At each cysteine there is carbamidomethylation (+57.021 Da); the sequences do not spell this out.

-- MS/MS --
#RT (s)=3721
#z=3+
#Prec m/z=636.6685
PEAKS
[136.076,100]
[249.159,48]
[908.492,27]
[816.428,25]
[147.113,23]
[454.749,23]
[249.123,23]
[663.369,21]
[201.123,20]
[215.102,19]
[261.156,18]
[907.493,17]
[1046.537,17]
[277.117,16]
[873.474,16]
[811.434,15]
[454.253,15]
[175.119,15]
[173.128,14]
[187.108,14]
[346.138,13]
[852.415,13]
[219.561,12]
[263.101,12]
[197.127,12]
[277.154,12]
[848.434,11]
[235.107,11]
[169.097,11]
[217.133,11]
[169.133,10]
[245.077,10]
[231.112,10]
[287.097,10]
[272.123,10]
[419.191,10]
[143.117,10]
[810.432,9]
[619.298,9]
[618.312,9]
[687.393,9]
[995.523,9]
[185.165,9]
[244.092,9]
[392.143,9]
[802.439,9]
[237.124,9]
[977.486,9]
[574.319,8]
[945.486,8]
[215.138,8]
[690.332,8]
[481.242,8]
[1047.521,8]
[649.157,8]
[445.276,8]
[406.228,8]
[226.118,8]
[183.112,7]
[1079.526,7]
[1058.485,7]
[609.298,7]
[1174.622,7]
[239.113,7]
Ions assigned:
- 147.113: y1
- 445.276: y4
- 574.319: y5
- 945.486: y8
- 1046.537: y9
- 1174.622: y10
- 816.428: y14 2+
- 277.154: b2
- 249.159: a2
- 136.076: Y immonium
Interpretation: YLSLEQKTEELEGQIK - almost certain, 99%
Formula: C84H138N20O30
Calculated monoisotopic mass: 1906.9888 Da
Intensity explained: 29%
Backbone bonds with an ion: 7 of 15
Stretches of unproven order: Y1-L2, S3-Q6, E9-L11, G13-I15
Probable co-eluting peptide: EFSPFGSITSAK (2+), giving b2 277.117, y4 406.228, y7 663.369, y8 810.432, y9 907.493

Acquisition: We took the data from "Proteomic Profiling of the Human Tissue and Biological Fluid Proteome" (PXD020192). The sample material stems from Homo sapiens. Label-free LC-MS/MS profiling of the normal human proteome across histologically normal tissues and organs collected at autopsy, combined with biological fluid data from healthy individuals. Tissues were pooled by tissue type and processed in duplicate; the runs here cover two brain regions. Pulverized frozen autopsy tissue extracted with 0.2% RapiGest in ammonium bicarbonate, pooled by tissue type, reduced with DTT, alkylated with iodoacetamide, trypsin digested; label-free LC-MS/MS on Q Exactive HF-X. Experimental condition: material: medulla oblongata; clinical group: normal. Proteolysis was carried out with trypsin. Spectra were acquired by HCD fragmentation.